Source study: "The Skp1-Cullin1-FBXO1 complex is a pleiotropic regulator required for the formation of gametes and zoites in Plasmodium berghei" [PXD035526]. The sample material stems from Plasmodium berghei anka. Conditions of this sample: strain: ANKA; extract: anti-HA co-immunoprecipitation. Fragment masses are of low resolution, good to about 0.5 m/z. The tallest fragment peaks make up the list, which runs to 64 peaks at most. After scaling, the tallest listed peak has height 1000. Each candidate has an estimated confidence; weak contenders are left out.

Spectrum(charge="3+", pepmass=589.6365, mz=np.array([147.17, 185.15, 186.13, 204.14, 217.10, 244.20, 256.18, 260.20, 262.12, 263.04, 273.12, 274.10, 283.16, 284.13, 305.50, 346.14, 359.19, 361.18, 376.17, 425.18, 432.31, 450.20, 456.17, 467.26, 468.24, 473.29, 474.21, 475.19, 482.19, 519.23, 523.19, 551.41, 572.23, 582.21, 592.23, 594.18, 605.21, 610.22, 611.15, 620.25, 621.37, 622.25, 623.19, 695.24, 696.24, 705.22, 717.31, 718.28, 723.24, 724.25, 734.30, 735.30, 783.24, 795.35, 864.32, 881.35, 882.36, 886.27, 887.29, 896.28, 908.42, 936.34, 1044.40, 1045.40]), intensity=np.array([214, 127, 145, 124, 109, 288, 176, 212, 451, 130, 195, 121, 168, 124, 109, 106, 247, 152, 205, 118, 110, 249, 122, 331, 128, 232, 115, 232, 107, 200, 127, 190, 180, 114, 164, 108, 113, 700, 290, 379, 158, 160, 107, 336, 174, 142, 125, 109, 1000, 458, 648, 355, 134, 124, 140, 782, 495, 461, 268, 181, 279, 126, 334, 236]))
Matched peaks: 147.17 (y1+), 260.20 (y2+), 359.19 (y3+), 473.29 (y4+), 620.25 (y5+), 734.30 (y6+), 881.35 (y7+), 1044.40 (y8+), 523.19 (y8++), 186.13 (b2+), 450.20 (b4+), 610.22 (b5+), 305.50 (b5++), 723.24 (b6+), 886.27 (b7+), 456.17 (y4-NH3+), 717.31 (y6-NH3+), 592.23 (b5-H2O+), 705.22 (b6-H2O+ or b11++), 611.15 (b5+ isotope), 621.37 (y5+ isotope), 724.25 (b6+ isotope), 735.30 (y6+ isotope), 882.36 (y7+ isotope), 887.29 (b7+ isotope), 1045.40 (y8+ isotope)
Leading candidate: KGTYC[Carbamidomethyl]IYFNFNVLK (near certain, 99%)
Chemical formula: C84H123N19O21S
Calculated mass: 1765.8862 Da
Explained intensity: 58%
Neutral mass: 1765.888 Da